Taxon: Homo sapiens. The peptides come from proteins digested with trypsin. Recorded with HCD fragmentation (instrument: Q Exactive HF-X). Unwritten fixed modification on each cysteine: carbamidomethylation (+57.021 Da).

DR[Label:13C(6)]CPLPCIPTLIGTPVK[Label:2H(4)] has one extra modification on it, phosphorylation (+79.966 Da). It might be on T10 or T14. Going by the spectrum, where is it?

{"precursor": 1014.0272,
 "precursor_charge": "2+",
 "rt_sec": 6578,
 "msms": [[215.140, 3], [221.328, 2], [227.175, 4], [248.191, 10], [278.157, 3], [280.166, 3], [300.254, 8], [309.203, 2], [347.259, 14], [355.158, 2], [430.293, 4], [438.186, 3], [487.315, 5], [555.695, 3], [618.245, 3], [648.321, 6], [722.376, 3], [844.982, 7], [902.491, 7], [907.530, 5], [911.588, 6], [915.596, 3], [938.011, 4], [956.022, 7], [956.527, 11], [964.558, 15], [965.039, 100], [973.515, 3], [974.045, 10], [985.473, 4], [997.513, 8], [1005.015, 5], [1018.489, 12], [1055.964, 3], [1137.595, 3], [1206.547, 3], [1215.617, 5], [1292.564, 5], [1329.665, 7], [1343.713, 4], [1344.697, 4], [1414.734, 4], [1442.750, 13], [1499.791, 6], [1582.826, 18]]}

Take b11 at 1329.665, b12 at 1442.750 and b13 at 1499.791: this evidence fits T14 and not T10. The site of modification is T14; the peptide is DR[Label:13C(6)]CPLPCIPTLIGT[Phospho]PVK[Label:2H(4)].

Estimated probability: 99%
Interpreted peaks: [(347.259, "y3 +PVK[Label:2H(4)]"), (956.527, "y16^2+"), (278.157, "b2 +DR[Label:13C(6)]"), (438.186, "b3 +C"), (648.321, "b5 +PL"), (1018.489, "b8 +PCI"), (1329.665, "b11 +PTL"), (1442.750, "b12 +I"), (1499.791, "b13 +G"), (430.293, "y4-98"), (487.315, "y5-98"), (911.588, "y9-98"), (907.530, "y16-98^2+"), (1582.826, "b14-98"), (965.039, "precursor-98^2+"), (1005.015, "precursor-18^2+"), (215.140, "internal-TL"), (227.175, "internal-LI")]